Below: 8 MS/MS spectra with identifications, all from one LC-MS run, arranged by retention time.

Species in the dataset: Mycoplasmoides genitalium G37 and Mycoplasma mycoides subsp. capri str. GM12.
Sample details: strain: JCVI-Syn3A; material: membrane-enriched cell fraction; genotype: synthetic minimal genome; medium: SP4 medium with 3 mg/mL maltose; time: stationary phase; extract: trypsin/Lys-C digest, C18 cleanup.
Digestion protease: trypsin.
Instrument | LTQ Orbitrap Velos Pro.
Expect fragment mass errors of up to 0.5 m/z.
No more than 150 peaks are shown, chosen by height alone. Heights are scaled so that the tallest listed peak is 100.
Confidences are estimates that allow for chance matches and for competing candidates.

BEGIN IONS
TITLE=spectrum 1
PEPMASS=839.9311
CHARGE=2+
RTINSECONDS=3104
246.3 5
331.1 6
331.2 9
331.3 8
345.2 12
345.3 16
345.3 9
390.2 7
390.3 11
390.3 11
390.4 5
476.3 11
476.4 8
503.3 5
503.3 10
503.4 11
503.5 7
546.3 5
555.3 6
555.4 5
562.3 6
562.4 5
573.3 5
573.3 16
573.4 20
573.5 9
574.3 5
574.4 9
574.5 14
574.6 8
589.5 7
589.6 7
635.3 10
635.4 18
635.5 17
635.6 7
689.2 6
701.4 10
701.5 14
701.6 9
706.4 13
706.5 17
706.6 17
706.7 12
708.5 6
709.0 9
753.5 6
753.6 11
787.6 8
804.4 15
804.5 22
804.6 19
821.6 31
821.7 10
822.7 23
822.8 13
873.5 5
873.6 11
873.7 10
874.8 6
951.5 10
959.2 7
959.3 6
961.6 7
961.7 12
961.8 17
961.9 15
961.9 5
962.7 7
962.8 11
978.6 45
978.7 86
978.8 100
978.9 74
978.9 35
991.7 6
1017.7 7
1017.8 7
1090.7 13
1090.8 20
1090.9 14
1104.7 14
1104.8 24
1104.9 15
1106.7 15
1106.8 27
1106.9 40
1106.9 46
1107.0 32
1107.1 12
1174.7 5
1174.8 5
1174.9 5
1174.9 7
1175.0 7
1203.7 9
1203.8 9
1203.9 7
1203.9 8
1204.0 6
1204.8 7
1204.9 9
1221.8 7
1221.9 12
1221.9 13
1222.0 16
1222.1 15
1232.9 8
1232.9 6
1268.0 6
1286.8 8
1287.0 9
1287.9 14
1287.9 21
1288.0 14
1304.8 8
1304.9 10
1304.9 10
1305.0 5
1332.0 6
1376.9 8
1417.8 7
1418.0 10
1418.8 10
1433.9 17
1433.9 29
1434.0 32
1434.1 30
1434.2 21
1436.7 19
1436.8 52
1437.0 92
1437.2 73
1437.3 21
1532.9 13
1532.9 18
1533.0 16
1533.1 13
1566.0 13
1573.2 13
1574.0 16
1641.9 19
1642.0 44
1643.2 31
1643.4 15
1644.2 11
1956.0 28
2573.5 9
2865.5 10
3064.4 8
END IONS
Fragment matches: 246.3 (y2), 476.3 (y4), 589.6 (y5), 978.8 (y8), 1106.9 (y9), 1222.0 (y10), 1437.0 (y12), 1566.0 (y13), 573.4 (b5), 701.5 (b6), 961.8 (b8), 1090.8 (b9), 1203.8 (b10), 1304.9 (b11), 1434.0 (b12), 1532.9 (b13), 1204.9 (y10-NH3), 1332.0 (y11-H2O), 555.3 (b5-H2O), 1287.0 (b11-H2O), 1287.9 (b11-NH3)
Candidates: {"LESQDKPYEITEVK": "very likely, 90%"}
Chemical formula: C74H119N17O27
Residues the ladder does not order: S3-Q4, P7-Y8

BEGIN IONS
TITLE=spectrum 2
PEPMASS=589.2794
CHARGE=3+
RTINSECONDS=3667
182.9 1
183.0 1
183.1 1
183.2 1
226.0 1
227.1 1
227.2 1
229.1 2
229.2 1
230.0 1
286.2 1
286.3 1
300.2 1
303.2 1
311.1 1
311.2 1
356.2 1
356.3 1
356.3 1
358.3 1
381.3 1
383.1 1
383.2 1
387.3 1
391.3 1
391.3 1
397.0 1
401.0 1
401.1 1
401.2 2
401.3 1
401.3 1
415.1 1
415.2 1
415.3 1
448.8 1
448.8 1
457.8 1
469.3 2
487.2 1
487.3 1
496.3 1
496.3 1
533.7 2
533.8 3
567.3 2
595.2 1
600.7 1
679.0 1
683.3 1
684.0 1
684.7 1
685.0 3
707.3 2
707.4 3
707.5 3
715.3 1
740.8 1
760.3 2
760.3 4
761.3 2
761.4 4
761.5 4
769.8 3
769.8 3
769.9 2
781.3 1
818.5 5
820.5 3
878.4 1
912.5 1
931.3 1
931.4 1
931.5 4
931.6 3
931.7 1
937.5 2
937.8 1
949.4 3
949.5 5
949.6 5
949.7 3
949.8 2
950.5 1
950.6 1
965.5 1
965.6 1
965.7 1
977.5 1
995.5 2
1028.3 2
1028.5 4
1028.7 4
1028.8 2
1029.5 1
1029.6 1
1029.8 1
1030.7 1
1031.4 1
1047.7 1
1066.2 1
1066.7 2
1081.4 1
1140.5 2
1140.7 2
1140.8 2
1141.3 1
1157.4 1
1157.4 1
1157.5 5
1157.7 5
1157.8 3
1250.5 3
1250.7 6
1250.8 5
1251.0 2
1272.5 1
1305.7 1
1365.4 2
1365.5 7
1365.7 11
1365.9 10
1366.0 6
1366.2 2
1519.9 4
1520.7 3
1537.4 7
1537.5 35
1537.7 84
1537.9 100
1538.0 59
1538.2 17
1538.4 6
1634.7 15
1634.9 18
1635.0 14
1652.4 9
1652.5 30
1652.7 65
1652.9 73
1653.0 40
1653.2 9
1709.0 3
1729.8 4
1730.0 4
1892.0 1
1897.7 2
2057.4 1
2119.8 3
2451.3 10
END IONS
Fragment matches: 1066.7 (y9), 533.8 (y9++), 1250.7 (y11), 1365.7 (y12), 1537.9 (y14), 769.8 (y14++), 1652.9 (y15), 229.1 (b2), 1519.9 (y14-H2O), 760.3 (y14-H2O++), 1634.9 (y15-H2O), 1520.7 (y14-H2O iso1)
Candidates: {"IDGDDALAVDREDFSK": "near certain, 99%"}
Chemical formula: C74H116N20O30
Residues the ladder does not order: G3-D4, A6-L7, A8-K16

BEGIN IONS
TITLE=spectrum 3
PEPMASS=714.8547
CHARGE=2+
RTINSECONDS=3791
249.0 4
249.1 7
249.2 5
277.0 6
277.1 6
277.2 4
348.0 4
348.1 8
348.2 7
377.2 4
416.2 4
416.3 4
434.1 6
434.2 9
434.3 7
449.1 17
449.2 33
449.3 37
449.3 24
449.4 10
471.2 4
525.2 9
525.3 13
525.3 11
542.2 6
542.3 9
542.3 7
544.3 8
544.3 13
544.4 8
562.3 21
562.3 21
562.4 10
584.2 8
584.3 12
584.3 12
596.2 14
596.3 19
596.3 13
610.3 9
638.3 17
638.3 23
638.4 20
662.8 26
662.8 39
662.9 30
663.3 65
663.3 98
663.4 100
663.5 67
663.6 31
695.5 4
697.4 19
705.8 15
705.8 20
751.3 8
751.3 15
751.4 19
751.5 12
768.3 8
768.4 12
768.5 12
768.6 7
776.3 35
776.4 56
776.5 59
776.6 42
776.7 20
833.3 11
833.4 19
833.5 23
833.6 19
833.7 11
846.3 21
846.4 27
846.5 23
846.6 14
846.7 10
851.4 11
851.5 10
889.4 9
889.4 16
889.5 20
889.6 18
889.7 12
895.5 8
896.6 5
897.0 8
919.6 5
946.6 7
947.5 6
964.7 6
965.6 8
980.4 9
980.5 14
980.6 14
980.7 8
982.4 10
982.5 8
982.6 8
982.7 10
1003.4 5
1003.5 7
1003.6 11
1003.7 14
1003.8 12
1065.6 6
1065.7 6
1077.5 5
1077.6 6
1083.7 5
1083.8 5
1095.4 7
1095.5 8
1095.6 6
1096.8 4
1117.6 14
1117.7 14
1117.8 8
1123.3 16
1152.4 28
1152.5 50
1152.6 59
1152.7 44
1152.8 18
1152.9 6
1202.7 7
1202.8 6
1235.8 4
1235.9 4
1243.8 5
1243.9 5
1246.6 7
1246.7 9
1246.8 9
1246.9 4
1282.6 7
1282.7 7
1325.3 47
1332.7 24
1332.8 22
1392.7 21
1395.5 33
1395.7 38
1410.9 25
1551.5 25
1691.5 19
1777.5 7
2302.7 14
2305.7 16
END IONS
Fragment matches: 377.2 (y3), 434.2 (y4), 562.3 (y5), 663.4 (y6), 833.5 (y8), 980.6 (y9), 1095.5 (y10), 1152.6 (y11), 277.0 (b2), 449.3 (b4), 596.3 (b5), 1282.6 (b12), 416.2 (y4-H2O), 544.3 (y5-H2O), 1077.6 (y10-H2O), 249.1 (a2), 705.8 (prec-H2O++)
Candidates: {"IYGDFLGTQGTEK": "very likely, 90%"}
Chemical formula: C64H97N15O22
Residues the ladder does not order: I1-Y2, L6-G7, T11-E12

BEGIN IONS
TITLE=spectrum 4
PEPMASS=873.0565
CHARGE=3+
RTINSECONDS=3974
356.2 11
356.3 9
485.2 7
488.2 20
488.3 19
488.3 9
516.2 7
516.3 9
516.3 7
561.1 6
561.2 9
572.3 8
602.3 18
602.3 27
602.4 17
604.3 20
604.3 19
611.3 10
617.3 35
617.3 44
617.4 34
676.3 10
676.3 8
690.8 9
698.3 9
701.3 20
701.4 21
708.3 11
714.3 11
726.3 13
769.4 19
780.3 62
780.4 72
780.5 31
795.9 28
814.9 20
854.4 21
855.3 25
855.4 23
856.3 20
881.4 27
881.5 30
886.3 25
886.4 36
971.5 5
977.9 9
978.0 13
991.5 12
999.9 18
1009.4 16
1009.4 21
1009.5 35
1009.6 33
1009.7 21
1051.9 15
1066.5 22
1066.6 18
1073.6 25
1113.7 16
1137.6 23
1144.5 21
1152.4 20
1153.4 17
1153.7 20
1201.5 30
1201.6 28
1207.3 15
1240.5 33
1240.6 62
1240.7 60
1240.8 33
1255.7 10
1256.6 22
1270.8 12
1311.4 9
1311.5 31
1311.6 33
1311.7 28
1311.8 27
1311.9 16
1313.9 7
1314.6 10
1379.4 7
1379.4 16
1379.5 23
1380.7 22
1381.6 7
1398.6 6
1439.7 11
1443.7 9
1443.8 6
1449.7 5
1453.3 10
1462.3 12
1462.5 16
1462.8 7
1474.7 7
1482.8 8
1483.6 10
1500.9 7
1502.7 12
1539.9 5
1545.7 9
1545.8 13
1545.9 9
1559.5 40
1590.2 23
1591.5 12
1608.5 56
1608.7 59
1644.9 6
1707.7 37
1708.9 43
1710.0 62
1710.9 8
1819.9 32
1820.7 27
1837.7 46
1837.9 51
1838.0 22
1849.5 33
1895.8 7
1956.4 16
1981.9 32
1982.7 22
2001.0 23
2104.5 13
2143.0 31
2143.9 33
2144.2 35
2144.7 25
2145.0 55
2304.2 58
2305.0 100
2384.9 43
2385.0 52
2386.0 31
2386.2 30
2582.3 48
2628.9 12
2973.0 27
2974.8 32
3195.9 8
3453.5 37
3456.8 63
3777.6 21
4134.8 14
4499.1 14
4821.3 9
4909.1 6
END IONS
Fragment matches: 516.3 (y5), 617.3 (y6), 780.4 (y7), 881.5 (y8), 1009.5 (y9), 1137.6 (y11), 701.4 (y13++), 2304.2 (y20), 1152.4 (y20++), 561.2 (b5), 1379.5 (b11), 690.8 (b11++), 769.4 (b13++), 1608.7 (b14), 1837.9 (b16), 2001.0 (b17), 1051.9 (b18++), 991.5 (y9-H2O), 1462.5 (b12-H2O), 1819.9 (b16-H2O), 795.9 (b14-H2O++ or y21-H2O+++), 1380.7 (b11 iso1), 1820.7 (b16-H2O iso1), 2305.0 (y20 iso1)
Candidates: {"VDVC[+57.0215]SNC[+57.0215]HPFYTGAQTYTNVAGR": "near certain, 99%"}
Chemical formula: C111H165N33O37S2
Residues the ladder does not order: V1-V3, C4-S5, N6-F10, N19-R23

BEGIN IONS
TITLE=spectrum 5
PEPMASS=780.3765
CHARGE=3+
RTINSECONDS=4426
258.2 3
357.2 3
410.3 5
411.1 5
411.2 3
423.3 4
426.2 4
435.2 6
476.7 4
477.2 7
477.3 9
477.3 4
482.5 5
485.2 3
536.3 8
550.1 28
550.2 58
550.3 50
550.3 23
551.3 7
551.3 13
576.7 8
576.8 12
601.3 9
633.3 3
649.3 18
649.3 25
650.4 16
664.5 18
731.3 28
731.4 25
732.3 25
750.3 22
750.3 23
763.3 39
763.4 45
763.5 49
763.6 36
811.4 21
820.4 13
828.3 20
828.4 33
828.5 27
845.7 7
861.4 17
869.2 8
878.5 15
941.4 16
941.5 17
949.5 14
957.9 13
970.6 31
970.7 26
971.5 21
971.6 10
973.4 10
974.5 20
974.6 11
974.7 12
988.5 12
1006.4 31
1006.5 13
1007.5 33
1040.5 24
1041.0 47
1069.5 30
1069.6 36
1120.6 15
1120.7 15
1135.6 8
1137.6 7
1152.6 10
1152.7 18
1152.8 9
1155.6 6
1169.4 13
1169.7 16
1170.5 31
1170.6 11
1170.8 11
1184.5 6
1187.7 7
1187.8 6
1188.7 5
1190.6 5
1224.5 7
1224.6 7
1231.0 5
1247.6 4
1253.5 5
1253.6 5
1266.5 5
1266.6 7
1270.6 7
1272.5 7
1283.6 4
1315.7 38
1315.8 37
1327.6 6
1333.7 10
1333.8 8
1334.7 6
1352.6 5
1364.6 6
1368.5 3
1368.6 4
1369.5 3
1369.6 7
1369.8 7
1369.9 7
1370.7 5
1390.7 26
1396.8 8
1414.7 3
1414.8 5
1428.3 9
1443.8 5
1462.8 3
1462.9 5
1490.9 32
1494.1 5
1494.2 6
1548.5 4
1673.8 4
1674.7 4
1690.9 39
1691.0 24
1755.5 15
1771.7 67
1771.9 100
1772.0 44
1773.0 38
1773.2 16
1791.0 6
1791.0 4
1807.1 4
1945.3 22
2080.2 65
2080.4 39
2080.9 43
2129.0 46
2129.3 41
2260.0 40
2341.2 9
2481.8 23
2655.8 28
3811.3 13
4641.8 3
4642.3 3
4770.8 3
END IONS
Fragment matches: 435.2 (y3), 550.2 (y4), 649.3 (y5), 750.3 (y6), 878.5 (y7), 949.5 (y8), 1006.4 (y9), 1169.7 (y10), 1270.6 (y11), 1369.6 (y12), 970.6 (b9), 1069.6 (b10), 1170.5 (b11), 1333.7 (b12), 1390.7 (b13), 731.3 (b14++), 1690.9 (b16), 258.2 (y2-NH3), 861.4 (y7-NH3), 988.5 (y9-H2O), 1253.5 (y11-NH3), 1352.6 (y12-NH3), 1040.5 (y19-H2O++), 410.3 (b4-H2O), 1152.7 (b11-H2O), 1315.7 (b12-H2O), 1443.8 (b14-H2O), 1673.8 (b16-NH3), 1674.7 (b16-NH3 iso1)
Candidates: {"IQEGNDLTVVTYGAQTVDC[+57.0215]QK": "very likely, 90%"}
Chemical formula: C98H159N27O37S
Residues the ladder does not order: I1-V9, C19-K21

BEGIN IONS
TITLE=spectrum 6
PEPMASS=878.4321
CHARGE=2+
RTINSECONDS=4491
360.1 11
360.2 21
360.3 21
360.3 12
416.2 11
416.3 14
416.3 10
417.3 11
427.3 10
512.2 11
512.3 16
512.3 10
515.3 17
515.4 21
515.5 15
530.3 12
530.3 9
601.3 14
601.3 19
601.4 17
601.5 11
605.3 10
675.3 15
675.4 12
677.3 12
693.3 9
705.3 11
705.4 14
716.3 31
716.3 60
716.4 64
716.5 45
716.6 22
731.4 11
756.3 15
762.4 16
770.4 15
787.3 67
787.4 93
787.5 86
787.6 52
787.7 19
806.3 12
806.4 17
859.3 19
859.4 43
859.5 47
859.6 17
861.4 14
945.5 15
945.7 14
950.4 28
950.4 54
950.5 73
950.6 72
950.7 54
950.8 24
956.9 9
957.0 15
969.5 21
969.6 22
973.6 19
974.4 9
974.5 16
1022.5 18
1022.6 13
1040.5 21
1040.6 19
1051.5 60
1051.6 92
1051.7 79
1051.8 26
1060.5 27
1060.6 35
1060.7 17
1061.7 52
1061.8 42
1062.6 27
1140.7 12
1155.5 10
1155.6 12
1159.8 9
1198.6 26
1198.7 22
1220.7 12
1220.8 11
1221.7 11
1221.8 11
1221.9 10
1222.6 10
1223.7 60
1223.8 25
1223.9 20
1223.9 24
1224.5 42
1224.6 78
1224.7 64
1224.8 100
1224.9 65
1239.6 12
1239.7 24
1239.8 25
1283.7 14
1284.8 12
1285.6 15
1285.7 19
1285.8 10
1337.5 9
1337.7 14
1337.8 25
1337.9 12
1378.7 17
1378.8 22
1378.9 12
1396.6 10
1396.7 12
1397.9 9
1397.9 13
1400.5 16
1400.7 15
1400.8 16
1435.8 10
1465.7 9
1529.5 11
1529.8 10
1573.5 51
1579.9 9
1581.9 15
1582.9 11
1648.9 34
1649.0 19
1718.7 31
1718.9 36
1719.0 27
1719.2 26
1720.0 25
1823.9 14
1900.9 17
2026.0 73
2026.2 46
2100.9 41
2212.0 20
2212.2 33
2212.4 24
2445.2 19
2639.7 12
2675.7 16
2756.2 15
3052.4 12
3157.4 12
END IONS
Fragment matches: 360.3 (y3), 601.3 (y5), 716.4 (y6), 787.4 (y7), 950.5 (y8), 1051.6 (y9), 1198.6 (y10), 1285.7 (y11), 1400.8 (y12), 1529.5 (y13), 705.4 (b6), 806.4 (b7), 969.6 (b8), 1040.5 (b9), 1155.6 (b10), 1283.7 (b11), 1396.7 (b12), 1581.9 (b14), 770.4 (y7-NH3), 1022.5 (b9-H2O), 1378.8 (b12-H2O), 1435.8 (b13-H2O), 530.3 (a5), 677.3 (a6), 1284.8 (b11 iso1), 1397.9 (b12 iso1), 1582.9 (b14 iso1)
Candidates: {"ILEDSFTYADQLGQR": "very likely, 90%"}
Chemical formula: C77H118N20O27
Residues the ladder does not order: G13-Q14

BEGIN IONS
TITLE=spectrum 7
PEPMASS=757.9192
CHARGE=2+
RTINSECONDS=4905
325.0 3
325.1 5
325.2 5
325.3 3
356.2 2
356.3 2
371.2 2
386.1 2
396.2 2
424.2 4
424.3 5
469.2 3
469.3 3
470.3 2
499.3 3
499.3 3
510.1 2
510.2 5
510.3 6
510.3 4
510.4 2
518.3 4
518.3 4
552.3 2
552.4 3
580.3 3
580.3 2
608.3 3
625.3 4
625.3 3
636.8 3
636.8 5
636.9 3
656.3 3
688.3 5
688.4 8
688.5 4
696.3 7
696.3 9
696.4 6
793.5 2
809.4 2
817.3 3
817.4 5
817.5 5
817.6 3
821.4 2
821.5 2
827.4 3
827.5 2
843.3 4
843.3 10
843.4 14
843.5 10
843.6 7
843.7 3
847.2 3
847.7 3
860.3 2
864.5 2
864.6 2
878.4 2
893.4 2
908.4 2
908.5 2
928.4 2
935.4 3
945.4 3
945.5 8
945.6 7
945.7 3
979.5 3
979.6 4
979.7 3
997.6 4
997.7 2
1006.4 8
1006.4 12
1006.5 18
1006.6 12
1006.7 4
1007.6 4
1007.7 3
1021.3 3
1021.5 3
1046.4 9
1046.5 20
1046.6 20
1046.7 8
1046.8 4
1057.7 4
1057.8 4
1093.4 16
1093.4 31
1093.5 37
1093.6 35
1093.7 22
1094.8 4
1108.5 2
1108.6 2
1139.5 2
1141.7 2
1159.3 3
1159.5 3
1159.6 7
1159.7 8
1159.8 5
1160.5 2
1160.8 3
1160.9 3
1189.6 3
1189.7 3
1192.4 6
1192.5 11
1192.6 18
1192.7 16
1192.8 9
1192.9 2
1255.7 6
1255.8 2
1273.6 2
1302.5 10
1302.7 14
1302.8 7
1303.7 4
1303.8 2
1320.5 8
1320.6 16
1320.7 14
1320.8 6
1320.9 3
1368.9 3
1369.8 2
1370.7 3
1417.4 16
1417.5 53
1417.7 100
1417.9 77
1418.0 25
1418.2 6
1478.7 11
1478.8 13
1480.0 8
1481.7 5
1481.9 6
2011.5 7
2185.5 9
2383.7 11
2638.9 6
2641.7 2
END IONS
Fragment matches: 518.3 (y4), 688.4 (y6), 817.4 (y7), 945.5 (y8), 1046.6 (y9), 1159.7 (y10), 580.3 (y10++), 636.8 (y11++), 356.2 (b3), 469.3 (b4), 827.4 (b7), 997.6 (b9), 371.2 (y3-H2O), 928.4 (y8-NH3), 1141.7 (y10-H2O), 552.4 (b5-H2O), 809.4 (b7-H2O), 979.6 (b9-H2O), 1108.5 (b10-H2O)
Candidates: {"EIILTQEGLEELK": "very likely, 90%"}
Chemical formula: C67H115N15O24
Residues the ladder does not order: E1-I2, G8-L9, E10-K13

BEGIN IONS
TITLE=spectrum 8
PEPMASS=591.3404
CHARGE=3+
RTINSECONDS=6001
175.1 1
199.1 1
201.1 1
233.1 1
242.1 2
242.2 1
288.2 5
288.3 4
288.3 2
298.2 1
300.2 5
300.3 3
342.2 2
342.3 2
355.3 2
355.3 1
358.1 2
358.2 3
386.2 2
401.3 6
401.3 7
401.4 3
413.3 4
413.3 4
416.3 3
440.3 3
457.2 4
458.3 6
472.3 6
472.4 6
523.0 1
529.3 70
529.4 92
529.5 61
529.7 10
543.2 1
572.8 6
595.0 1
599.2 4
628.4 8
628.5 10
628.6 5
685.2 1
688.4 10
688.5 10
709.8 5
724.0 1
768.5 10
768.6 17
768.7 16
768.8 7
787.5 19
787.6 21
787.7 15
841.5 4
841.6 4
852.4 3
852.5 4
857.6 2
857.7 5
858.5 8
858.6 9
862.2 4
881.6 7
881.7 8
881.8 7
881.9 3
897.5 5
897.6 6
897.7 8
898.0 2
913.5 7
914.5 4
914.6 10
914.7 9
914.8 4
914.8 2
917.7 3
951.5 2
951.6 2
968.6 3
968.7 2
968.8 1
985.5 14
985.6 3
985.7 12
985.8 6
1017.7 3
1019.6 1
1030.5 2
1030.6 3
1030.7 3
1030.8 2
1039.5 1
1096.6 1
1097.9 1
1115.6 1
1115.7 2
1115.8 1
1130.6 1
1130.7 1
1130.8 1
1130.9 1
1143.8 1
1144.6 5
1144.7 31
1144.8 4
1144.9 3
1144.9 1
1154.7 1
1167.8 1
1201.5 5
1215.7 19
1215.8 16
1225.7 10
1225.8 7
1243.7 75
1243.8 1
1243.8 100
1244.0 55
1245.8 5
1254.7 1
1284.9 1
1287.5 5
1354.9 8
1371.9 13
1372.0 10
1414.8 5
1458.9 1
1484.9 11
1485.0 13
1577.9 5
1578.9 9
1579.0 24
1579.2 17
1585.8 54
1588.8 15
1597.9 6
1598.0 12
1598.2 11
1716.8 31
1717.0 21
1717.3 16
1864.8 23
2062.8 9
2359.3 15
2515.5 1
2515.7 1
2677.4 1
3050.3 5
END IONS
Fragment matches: 288.2 (y2), 401.3 (y3), 472.4 (y4), 529.4 (y5), 628.5 (y6), 857.7 (y8), 914.6 (y9), 985.5 (y10), 709.8 (y14++), 355.3 (b3), 688.5 (b6), 787.6 (b7), 858.6 (b8), 1030.7 (b10), 1144.7 (b11), 572.8 (b11++), 1243.8 (b12), 1371.9 (b14), 1485.0 (b15), 1598.0 (b16), 968.6 (y10-NH3), 841.6 (b8-NH3), 1225.7 (b12-H2O), 1354.9 (b14-NH3), 897.7 (b9-H2O or y9-NH3)
Candidates: {"KLLDFAVAGDNVGALLR": "near certain, 99%"}
Chemical formula: C80H134N22O23
Residues the ladder does not order: K1-L3, D4-A6